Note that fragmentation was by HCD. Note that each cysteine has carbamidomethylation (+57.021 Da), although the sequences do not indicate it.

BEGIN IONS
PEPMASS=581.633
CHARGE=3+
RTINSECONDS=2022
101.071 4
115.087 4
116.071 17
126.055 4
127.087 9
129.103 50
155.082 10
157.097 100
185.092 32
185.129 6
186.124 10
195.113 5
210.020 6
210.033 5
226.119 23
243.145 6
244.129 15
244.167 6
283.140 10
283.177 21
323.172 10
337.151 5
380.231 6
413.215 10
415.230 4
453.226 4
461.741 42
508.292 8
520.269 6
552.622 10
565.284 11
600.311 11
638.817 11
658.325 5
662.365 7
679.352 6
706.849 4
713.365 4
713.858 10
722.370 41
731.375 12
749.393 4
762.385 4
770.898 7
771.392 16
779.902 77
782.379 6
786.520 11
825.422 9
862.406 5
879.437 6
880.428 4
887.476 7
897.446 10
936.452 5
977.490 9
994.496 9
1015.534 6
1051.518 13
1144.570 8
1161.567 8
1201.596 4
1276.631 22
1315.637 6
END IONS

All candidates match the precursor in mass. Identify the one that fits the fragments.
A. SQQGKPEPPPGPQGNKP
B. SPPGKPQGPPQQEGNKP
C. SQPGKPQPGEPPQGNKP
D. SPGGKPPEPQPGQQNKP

Candidate B. Matched b and y ions: 3 for A, 13 for B, 3 for C and 5 for D.

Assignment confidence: confident, 99%
Assignments:
- 116.071: y1
- 244.167: y2
- 415.230: y4
- 897.446: y8
- 994.496: y9
- 1051.518: y10
- 1276.631: y12
- 638.817: y12^2
- 731.375: y14^2
- 779.902: y15^2
- 520.269: y15^3
- 552.622: y16^3
- 185.092: b2
- 749.393: b8
- 600.311: b12^2
- 782.379: y7-H2O
- 879.437: y8-H2O
- 1161.567: y11-H2O
- 722.370: y14-H2O^2
- 770.898: y15-H2O^2
- 771.392: y15-NH3^2
- 157.097: a2
- 127.087: internal PG-CO
- 155.082: internal PG
- 186.124: internal GK
- 195.113: internal PP
- 226.119: internal PQ
- 243.145: internal NK
- 283.140: internal PQG
- 283.177: internal PGK
- 323.172: internal PPQ
- 380.231: internal PPGK
- 101.071: immonium Q